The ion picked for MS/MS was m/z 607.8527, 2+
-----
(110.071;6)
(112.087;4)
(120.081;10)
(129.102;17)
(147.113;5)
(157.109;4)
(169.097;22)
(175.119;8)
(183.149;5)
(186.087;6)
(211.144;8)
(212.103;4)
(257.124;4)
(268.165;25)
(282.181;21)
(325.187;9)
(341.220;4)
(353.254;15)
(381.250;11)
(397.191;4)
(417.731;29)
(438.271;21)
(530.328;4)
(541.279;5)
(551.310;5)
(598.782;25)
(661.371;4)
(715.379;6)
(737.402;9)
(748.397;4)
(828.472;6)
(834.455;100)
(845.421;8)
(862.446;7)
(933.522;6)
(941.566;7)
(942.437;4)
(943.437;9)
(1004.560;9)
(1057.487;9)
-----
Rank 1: IPAVPPVCPPPK (0.99)
Modifications: none; Theoretical neutral mass: 1213.6893 Da; Mass error: +1.3 ppm; Matched intensity: 68%; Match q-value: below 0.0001; From protein: Uncharacterized protein (Amuc_0520, B2UNY8); Precursor neutral mass: 1213.691 Da; Order taken from the database: P6-V7
Ion assignments:
-----
(110.071;6) [?]
(112.087;4) [?]
(120.081;10) [?]
(129.102;17) [y1-18]
(147.113;5) [y1]
(157.109;4) [?]
(169.097;22) [int(PA)]
(175.119;8) [?]
(183.149;5) [a2]
(186.087;6) [?]
(211.144;8) [b2]
(212.103;4) [?]
(257.124;4) [?]
(268.165;25) [int(PAV)]
(282.181;21) [b3]
(325.187;9) [?]
(341.220;4) [y3]
(353.254;15) [a4]
(381.250;11) [b4]
(397.191;4) [int(PPVC)]
(417.731;29) [y8^2+]
(438.271;21) [y4]
(530.328;4) [?]
(541.279;5) [y5]
(551.310;5) [y11^2+]
(598.782;25) [?]
(661.371;4) [?]
(715.379;6) [?]
(737.402;9) [y7]
(748.397;4) [?]
(828.472;6) [?]
(834.455;100) [y8]
(845.421;8) [?]
(862.446;7) [?]
(933.522;6) [y9]
(941.566;7) [?]
(942.437;4) [?]
(943.437;9) [?]
(1004.560;9) [y10]
(1057.487;9) [?]
-----

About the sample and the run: Taxon: Akkermansia muciniphila ATCC BAA-835. Sample details: strain: MucT (ATCC BAA-835); material: cells; medium: basal medium; treatment: vehicle control; time: 21 h. Protein digestion was performed with trypsin. Instrument: Orbitrap Exploris 480, HCD.